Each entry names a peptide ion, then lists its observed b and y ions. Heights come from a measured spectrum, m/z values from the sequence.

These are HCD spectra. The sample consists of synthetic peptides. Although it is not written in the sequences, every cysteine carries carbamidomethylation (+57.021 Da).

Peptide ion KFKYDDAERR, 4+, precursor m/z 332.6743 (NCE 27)
166.114 = 0.11 (y2^2), 175.119 = 0.08 (y1), 230.635 = 0.02 (y3^2), 266.154 = 0.35 (y4^2), 276.171 = 0.06 (b2)
323.667 = 0.36 (y5^2), 331.220 = 0.04 (y2), 351.509 = 0.07 (y8^3), 381.180 = 0.41 (y6^2), 400.532 = 0.28 (y9^3)
462.712 = 1.00 (y7^2), 526.760 = 0.36 (y8^2), 646.327 = 0.02 (y5)

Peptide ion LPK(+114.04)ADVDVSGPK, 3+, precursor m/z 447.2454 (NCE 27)
147.113 = 0.04 (y1), 194.613 = 0.01 (y4^2), 211.144 = 0.05 (b2), 244.166 = 0.15 (y2), 301.187 = 0.22 (y3)
301.661 = 0.01 (y6^2), 320.177 = 0.07 (b5^2), 351.195 = 0.03 (y7^2), 369.711 = 0.02 (b6^2), 388.219 = 0.91 (y4)
427.224 = 0.09 (b7^2), 453.282 = 0.07 (b3), 487.287 = 0.53 (y5), 520.275 = 0.01 (b9^2), 524.319 = 0.05 (b4)
565.296 = 0.09 (y10^2), 602.314 = 1.00 (y6), 613.822 = 0.74 (y11^2), 639.346 = 0.42 (b5), 701.383 = 0.11 (y7)
738.414 = 0.11 (b6), 816.410 = 0.08 (y8), 853.441 = 0.29 (b7), 887.447 = 0.09 (y9), 952.510 = 0.01 (b8)

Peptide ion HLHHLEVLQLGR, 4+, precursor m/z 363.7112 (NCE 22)
173.116 = 0.02 (y3^2), 175.119 = 0.06 (y1), 232.140 = 0.30 (y2), 251.150 = 0.03 (b2), 263.138 = 0.02 (b4^2)
319.680 = 0.05 (b5^2), 345.224 = 0.44 (y3), 384.201 = 0.58 (b6^2), 388.209 = 0.01 (b3), 433.735 = 1.00 (b7^2)
473.283 = 0.12 (y4), 490.277 = 0.24 (b8^2), 525.268 = 0.03 (b4), 554.307 = 0.08 (b9^2), 638.352 = 0.01 (b5)
767.395 = 0.05 (b6), 866.463 = 0.05 (b7), 979.547 = 0.02 (b8)

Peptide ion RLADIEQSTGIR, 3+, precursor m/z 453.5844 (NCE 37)
175.119 = 0.12 (y1), 270.192 = 0.02 (b2), 288.203 = 0.02 (y2), 341.230 = 0.04 (b3), 345.224 = 0.12 (y3)
446.272 = 0.13 (y4), 456.257 = 1.00 (b4), 533.304 = 0.27 (y5), 569.341 = 0.27 (b5), 661.363 = 0.15 (y6)
698.383 = 0.16 (b6), 790.405 = 0.03 (y7), 826.442 = 0.02 (b7)